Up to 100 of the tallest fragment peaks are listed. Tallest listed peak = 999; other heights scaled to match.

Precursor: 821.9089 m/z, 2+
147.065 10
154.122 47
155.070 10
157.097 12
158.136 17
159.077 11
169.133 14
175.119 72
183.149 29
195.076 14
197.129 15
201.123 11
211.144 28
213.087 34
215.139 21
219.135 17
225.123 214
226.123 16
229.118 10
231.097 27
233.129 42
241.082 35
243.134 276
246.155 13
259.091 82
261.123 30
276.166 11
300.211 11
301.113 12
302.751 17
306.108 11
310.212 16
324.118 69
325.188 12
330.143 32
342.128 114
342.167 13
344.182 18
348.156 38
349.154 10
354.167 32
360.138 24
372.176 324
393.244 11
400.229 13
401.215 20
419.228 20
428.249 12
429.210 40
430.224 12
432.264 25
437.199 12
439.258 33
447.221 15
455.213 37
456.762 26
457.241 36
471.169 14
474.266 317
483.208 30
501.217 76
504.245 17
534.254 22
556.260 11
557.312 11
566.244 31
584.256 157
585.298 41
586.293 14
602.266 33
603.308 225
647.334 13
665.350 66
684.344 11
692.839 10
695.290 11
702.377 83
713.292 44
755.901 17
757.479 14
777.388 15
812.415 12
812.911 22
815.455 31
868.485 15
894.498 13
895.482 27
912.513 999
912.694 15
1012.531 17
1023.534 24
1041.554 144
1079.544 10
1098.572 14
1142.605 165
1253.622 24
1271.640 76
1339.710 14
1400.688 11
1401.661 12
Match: [Acetyl]-SLEETEPLVEPTTR (firm)
Mods: acetylation on the N-terminus
Calculated monoisotopic mass: 1641.8097 Da
Explained intensity: 77%
Bonds covered: 11 of 13
Protein's organism: Chlamydomonas reinhardtii
Observed mass: 1641.803 Da
Residues the ladder does not order: S1-L2, P11-T12
Peaks accounted for: 175.119 y1, 276.166 y2, 474.266 y4, 603.308 y5, 702.377 y6, 815.455 y7, 912.513 y8, 456.762 y8 2+, 1041.554 y9, 1142.605 y10, 1271.640 y11, 1400.688 y12, 243.134 b2, 372.176 b3, 501.217 b4, 602.266 b5, 457.241 y4-NH3, 585.298 y5-H2O, 894.498 y8-H2O, 895.482 y8-NH3, 225.123 b2-H2O, 354.167 b3-H2O, 483.208 b4-H2O, 584.256 b5-H2O, 713.292 b6-H2O, 215.139 a2, 344.182 a3, 812.911 prec-H2O 2+, 183.149 internal PL-CO, 201.123 internal VE-CO, 211.144 internal PL, 213.087 internal ET-H2O, 229.118 internal VE, 231.097 internal ET, 241.082 internal EE-H2O, 259.091 internal EE, 310.212 internal PLV, 342.128 internal EET-H2O, 360.138 internal EET

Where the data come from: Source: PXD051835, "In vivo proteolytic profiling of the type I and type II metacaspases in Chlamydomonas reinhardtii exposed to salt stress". Origin (species): Chlamydomonas reinhardtii. Sample conditions: material: cells; extract: N-terminal peptides enriched by strong cation exchange; mix: wild type (light label) and metacaspase mutant (heavy label). The protein sample was treated with trypsin for digestion. Setup: Q Exactive HF, HCD.